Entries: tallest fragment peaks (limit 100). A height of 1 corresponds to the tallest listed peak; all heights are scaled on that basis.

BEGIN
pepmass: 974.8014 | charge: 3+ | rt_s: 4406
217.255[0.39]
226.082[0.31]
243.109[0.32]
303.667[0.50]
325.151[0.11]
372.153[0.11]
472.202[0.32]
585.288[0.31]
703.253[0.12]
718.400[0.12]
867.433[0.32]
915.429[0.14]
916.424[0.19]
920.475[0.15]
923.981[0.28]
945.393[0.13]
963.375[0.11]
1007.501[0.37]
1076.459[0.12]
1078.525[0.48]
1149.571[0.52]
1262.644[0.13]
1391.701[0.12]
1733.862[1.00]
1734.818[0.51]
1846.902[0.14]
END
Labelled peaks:
718.40	y6
920.48	y8
1007.50	y9
1078.53	y10
1149.57	y11
1262.64	y12
1391.70	y13
1733.86	y17
867.43	y17++
923.98	y18++
243.11	b2
372.15	b3
963.38	b8
1076.46	b9
226.08	b2-NH3
472.20	int PSSAE
585.29	int PSSAEL
First choice: NQEM(ox)SDELILPSSAELAASSDSNIEKK (0.90)
Formula: C120H200N32O50S
Calculated mass: 2921.3812 Da
Intensity explained: 70%
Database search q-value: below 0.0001
From protein: Helix-turn-helix domain-containing protein (IGS65_007530, A0AAX1K288)
Organism: Streptococcus mutans
Neutral mass: 2921.382 Da

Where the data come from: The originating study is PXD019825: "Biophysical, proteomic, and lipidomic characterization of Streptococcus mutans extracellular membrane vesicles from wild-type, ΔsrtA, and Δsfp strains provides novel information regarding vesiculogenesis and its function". This one is from Streptococcus mutans serotype C. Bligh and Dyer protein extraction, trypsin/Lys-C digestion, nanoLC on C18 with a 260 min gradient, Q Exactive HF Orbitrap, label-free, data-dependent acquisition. Sample conditions: material: cytoplasmic membrane; medium: Terleckyj defined medium; genotype: wild type. Digestion: trypsin. The mass spectrometer used for acquisition was Q Exactive HF.